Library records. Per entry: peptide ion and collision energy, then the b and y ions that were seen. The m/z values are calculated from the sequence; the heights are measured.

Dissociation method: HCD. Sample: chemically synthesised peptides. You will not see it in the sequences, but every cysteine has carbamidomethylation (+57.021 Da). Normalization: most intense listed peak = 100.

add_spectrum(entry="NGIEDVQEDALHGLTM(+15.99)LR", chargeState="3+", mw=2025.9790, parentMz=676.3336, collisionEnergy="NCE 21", m_z=[172.07, 285.16, 414.20, 422.23, 529.23, 571.80, 636.32, 700.35, 749.89, 807.40, 871.92, 928.46, 956.98], int=[11, 28, 4, 1, 1, 1, 7, 21, 9, 26, 100, 8, 4], label=["b2", "b3", "b4", "y7++", "b5", "y10++", "y11++", "y12++", "y13++", "y14++", "y15++", "y16++", "y17++"])

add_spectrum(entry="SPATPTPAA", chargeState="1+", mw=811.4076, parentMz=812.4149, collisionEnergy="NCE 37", m_z=[161.09, 185.09, 256.13, 258.14, 357.18, 359.19, 454.23, 456.25, 555.28, 557.29], int=[3, 15, 29, 100, 22, 9, 2, 9, 2, 2], label=["y2", "b2", "b3", "y3", "b4", "y4", "b5", "y5", "b6", "y6"])

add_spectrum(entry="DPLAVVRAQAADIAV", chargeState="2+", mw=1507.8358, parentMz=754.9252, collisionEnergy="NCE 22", m_z=[118.09, 189.12, 213.09, 302.21, 326.17, 397.21, 417.23, 475.77, 488.27, 496.28, 511.29, 546.81, 559.31, 595.34, 604.33, 660.87, 687.37, 696.39, 751.45, 758.40, 822.48, 914.51, 950.54, 1013.57, 1021.58, 1092.62, 1112.64, 1183.68, 1207.64, 1320.73], int=[1, 13, 1, 5, 6, 13, 5, 2, 5, 9, 4, 6, 5, 6, 100, 70, 5, 69, 5, 2, 4, 4, 15, 6, 9, 12, 6, 3, 30, 8], label=["y1", "y2", "b2", "y3", "b3", "b4", "y4", "b9++", "y5", "b5", "b10++", "b11++", "y6", "b6", "b12++", "b13++", "y7", "b14++", "b7", "y8", "b8", "y9", "b9", "y10", "b10", "b11", "y11", "y12", "b12", "b13"])

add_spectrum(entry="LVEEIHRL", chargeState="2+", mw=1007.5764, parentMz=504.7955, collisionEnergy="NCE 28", m_z=[132.10, 213.16, 288.20, 342.20, 398.72, 425.26, 439.25, 448.25, 471.24, 538.35, 667.39, 721.39, 796.43, 895.50], int=[15, 30, 10, 6, 15, 17, 6, 21, 6, 14, 27, 5, 100, 15], label=["y1", "b2", "y2", "b3", "y6++", "y3", "b7++", "y7++", "b4", "y4", "y5", "b6", "y6", "y7"])

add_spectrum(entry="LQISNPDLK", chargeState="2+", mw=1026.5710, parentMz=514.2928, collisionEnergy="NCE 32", m_z=[147.11, 242.15, 260.20, 355.23, 375.22, 472.28, 586.32, 673.35, 786.44, 914.49], int=[6, 77, 28, 4, 2, 50, 10, 49, 100, 6], label=["y1", "b2", "y2", "b3", "y3", "y4", "y5", "y6", "y7", "y8"])

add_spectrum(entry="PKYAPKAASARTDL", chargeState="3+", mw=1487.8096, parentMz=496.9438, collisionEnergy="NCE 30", m_z=[132.10, 226.15, 279.16, 343.21, 367.20, 378.72, 389.22, 402.71, 414.24, 457.76, 460.26, 466.76, 504.28, 515.29, 550.81, 557.31, 575.31, 632.34, 662.35, 679.36, 685.40, 696.39, 733.38, 804.42, 932.52, 1029.57, 1100.61], int=[6, 65, 1, 26, 1, 24, 9, 1, 10, 3, 15, 6, 4, 82, 24, 5, 13, 100, 46, 3, 5, 55, 54, 56, 4, 13, 1], label=["y1", "b2", "b5++", "b6++", "y7++", "b7++", "b3", "y8++", "b8++", "b9++", "b4", "y9++", "y4", "y10++", "y11++", "b5", "y5", "y12++", "y6", "b13++", "b6", "y13++", "y7", "y8", "y9", "y10", "y11"])

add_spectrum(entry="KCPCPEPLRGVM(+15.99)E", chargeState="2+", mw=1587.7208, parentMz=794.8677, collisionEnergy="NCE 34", m_z=[148.06, 289.13, 295.10, 386.19, 409.22, 522.26, 546.22, 569.78, 602.28, 607.29, 647.82, 650.80, 720.37, 730.82, 772.31, 817.42, 946.47, 1043.52, 1138.55, 1203.55, 1300.60, 1460.63], int=[5, 98, 15, 3, 5, 11, 6, 5, 19, 5, 2, 23, 2, 15, 3, 47, 6, 100, 3, 10, 60, 5], label=["y1", "b2", "y2", "b3", "y7++", "y9++", "b4", "b9++", "y10++", "y5", "b11++", "y11++", "y6", "y12++", "b6", "y7", "y8", "y9", "b9", "y10", "y11", "y12"])

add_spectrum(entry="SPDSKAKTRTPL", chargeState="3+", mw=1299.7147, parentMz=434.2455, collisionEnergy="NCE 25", m_z=[185.09, 300.12, 357.69, 501.31, 558.82, 587.35, 607.35], int=[14, 5, 10, 33, 100, 14, 62], label=["b2", "b3", "b7++", "y9++", "y10++", "y5", "y11++"])

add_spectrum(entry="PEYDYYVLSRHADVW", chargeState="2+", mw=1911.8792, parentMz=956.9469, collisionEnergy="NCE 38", m_z=[205.10, 227.10, 304.17, 505.19, 627.29, 668.26, 783.39, 805.37, 831.32, 870.42, 983.51, 1082.57, 1245.64, 1286.61, 1408.70, 1523.73, 1609.73, 1686.79, 1815.83], int=[5, 100, 2, 52, 8, 8, 5, 2, 3, 14, 20, 18, 19, 2, 13, 8, 1, 6, 2], label=["y1", "b2", "y2", "b4", "y5", "b5", "y6", "b13++", "b6", "y7", "y8", "y9", "y10", "b10", "y11", "y12", "b13", "y13", "y14"])

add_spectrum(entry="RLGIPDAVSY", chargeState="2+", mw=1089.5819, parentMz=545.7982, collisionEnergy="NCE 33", m_z=[182.08, 269.11, 327.21, 362.21, 368.18, 440.30, 455.26, 651.30, 652.38, 723.41, 822.48, 909.52], int=[62, 79, 2, 7, 1, 25, 5, 3, 54, 100, 77, 20], label=["y1", "y2", "b3", "b7++", "y3", "b4", "b9++", "y6", "b6", "b7", "b8", "b9"])